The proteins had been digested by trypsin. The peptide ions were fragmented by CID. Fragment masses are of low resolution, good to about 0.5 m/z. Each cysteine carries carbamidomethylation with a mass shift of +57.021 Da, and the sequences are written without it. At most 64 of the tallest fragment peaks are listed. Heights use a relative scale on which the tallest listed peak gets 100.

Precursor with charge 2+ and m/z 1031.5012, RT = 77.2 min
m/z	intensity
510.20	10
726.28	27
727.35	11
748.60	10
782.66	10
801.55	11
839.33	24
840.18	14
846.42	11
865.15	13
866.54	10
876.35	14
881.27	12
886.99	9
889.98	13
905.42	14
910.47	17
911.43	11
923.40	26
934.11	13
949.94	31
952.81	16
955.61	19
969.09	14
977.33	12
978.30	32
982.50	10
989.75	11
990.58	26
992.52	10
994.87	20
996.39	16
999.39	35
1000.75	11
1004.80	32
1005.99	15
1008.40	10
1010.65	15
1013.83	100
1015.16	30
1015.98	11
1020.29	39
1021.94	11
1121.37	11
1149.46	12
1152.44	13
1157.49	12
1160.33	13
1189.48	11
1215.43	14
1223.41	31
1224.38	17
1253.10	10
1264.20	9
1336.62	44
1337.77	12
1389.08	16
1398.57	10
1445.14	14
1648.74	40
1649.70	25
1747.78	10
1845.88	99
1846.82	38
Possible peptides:
1. NAEVPDDDGPAAALPDVVVPT (90%)
Mods: none; Molecular formula: C89H140N22O34; Error: -1.2 ppm; Backbone bonds with an ion: 7 of 20; Precursor neutral mass: 2060.988 Da; Order not shown by the fragments: N1-E3, P5-G9, P10-A12, P15-V19, P20-T21
Identified fragments:
1845.88,b19
1336.62,b14
1648.74,y17
1846.82,b19 iso1
1223.41,b13
726.28,y7
1649.70,y17 iso1
839.33,y8 or b8-NH3
910.47,y9
1224.38,b13 iso1
1152.44,b12
1149.46,y12
1337.77,b14 iso1
727.35,y7 iso1
911.43,y9 iso1
1747.78,y18